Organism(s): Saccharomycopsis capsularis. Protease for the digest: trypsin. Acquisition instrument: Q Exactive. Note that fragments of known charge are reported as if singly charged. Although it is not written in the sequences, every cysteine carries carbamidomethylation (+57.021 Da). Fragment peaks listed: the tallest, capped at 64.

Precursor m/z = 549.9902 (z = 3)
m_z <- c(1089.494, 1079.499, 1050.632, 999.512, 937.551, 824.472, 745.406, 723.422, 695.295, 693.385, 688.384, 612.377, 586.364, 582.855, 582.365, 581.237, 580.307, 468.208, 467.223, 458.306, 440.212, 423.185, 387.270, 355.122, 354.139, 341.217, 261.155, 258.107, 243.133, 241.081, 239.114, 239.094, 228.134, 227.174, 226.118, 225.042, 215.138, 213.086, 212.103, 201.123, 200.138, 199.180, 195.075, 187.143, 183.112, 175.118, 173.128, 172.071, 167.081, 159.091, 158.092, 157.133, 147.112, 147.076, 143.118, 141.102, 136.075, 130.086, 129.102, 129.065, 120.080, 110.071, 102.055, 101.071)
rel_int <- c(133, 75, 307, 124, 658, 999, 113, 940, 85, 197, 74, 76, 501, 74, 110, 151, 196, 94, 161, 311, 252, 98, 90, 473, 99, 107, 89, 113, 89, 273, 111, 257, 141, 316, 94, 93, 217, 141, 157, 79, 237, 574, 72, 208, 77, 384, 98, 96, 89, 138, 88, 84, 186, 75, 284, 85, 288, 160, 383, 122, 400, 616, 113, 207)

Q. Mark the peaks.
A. y1 +R 175.118; y3 +VL 387.270; y4 +A 458.306; y5 +Q 586.364; y6 +H 723.422; y8 +IT 937.551; y9 +I 1050.632; y10++ +L 582.365; b2 +QE 258.107; y1-NH3 158.092; b2-NH3 241.081; b3-H2O 354.139; b3-NH3 355.122; b4-H2O 467.223; b4-NH3 468.208; b5-H2O 580.307; b6-H2O 693.385; a1 101.071; precursor++ 824.472; IT-CO internal 187.143; IL-CO internal 199.180; NI-CO internal 200.138; IT internal 215.138; IL internal 227.174; NI internal 228.134; TH internal 239.114; NIL internal 341.217; Imm-E 102.055; Imm-H 110.071

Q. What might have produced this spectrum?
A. QENILIITHQAVLR 0.99

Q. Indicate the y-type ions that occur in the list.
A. y1, y3, y4, y5, y6, y8, y9 and y10.